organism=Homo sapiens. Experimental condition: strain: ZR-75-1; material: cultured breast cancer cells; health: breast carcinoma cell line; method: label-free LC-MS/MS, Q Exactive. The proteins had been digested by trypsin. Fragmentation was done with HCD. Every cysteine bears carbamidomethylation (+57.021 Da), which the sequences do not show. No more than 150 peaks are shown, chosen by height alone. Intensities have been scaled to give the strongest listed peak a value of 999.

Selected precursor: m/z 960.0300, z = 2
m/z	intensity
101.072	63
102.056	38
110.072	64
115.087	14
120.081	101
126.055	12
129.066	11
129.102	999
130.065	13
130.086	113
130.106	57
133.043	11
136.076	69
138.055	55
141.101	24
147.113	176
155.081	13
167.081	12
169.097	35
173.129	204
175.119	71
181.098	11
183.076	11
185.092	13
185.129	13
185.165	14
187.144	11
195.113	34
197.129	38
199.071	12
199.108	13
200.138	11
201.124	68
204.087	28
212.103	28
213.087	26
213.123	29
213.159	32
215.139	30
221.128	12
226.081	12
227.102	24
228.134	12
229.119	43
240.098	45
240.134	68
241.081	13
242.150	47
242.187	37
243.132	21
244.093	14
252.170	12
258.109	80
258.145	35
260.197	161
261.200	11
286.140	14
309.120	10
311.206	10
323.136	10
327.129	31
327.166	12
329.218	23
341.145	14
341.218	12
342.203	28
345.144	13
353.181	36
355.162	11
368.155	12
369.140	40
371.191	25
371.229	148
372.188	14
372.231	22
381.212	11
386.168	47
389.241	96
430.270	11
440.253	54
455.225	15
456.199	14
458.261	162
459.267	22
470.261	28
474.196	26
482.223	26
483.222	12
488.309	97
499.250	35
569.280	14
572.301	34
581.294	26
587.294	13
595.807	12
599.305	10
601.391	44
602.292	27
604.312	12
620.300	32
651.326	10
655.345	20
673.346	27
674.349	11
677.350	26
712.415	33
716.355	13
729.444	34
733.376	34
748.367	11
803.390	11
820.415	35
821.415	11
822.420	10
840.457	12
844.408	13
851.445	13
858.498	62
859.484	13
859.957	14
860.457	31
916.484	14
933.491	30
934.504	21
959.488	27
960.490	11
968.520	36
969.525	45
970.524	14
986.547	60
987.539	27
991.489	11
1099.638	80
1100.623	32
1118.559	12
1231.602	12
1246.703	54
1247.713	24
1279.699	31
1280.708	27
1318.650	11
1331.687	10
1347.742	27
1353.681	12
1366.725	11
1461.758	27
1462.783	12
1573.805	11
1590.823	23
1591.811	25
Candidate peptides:
1. SLKENTFLQEQLVELK (confidence 99%)
Modified residues: none; Precursor error: +2.2 ppm; Precursor neutral mass: 1918.045 Da; Order not shown by the fragments: S1-L2
Peak identities:
mz,ion
101.072,immonium Q
102.056,immonium E
120.081,immonium F
129.102,y1-H2O
130.086,y1-NH3
130.106,y1-H2O M+1
147.113,y1
173.129,a2
185.165,internal-LV-CO
201.124,b2
213.159,internal-LV
215.139,internal-EL-CO
226.081,internal-EN-H2O
229.119,internal-VE
240.098,internal-QE-H2O
240.134,internal-KE-H2O
242.150,internal-LQ
242.187,y2-H2O
243.132,internal-EL
244.093,internal-EN
258.109,internal-QE
258.145,internal-KE
260.197,y2
261.200,y2 M+1
311.206,b3-H2O
329.218,b3
341.218,internal-QLV
342.203,internal-LVE
353.181,internal-LQE-H2O
368.155,internal-QEQ-H2O
371.191,internal-LQE
371.229,y3-H2O
372.188,internal-KEN
372.231,y3-H2O M+1
386.168,internal-QEQ
389.241,y3
440.253,b4-H2O
458.261,b4
459.267,b4 M+1
470.261,internal-EQLV
488.309,y4
499.250,internal-LQEQ
572.301,b5
587.294,b10-NH3^2
595.807,b10^2
601.391,y5
651.326,b11-NH3^2
655.345,b6-H2O
673.346,b6
674.349,b6 M+1
712.415,y6-NH3
729.444,y6
803.390,b7-NH3
820.415,b7
821.415,b7 M+1
822.420,b7 M+2
851.445,y14-NH3^2
858.498,y7
859.957,y14^2
916.484,b8-NH3
933.491,b8
969.525,y8-NH3
970.524,y8-NH3 M+1
986.547,y8
1099.638,y9
1246.703,y10
1247.713,y10 M+1
1318.650,b11
1347.742,y11
1573.805,y13-NH3
1590.823,y13